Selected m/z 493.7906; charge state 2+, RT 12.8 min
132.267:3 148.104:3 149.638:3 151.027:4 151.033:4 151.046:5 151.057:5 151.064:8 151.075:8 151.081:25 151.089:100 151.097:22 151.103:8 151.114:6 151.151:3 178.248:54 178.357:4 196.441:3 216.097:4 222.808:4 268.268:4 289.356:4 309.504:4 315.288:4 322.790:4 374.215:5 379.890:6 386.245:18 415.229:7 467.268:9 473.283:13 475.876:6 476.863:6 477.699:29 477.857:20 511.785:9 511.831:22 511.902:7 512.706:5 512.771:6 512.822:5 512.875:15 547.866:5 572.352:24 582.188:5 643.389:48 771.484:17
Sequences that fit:
1. SQKAVVQAR (99%)
Modifications: none
Elemental formula: C41H75N15O13
Error: -0.2 ppm
Intensity explained: 23%
Backbone bonds with an ion: 5 of 8
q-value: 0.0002
Protein: Nuclear pore membrane glycoprotein 210 (NUP210, Q8TEM1)
Residues: 77-85
Protein's organism: Homo sapiens
Measured neutral mass: 985.567 Da
Matched peaks:
- 374.22: y3
- 473.28: y4
- 572.35: y5
- 643.39: y6
- 771.48: y7
- 386.25: y7++
- 216.10: b2
- 415.23: b4

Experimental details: Origin (species): Homo sapiens. Experimental condition: material: CD34-enriched hematopoietic progenitor cells from mobilized blood; clinical group: benign (no hematological malignancy); extract: HLA class I peptides (W6/32 immunoaffinity); method: nano-LC-MS/MS, Orbitrap Fusion Lumos, CID, positive. The peptides were measured without protease digestion. Fragmentation: CID.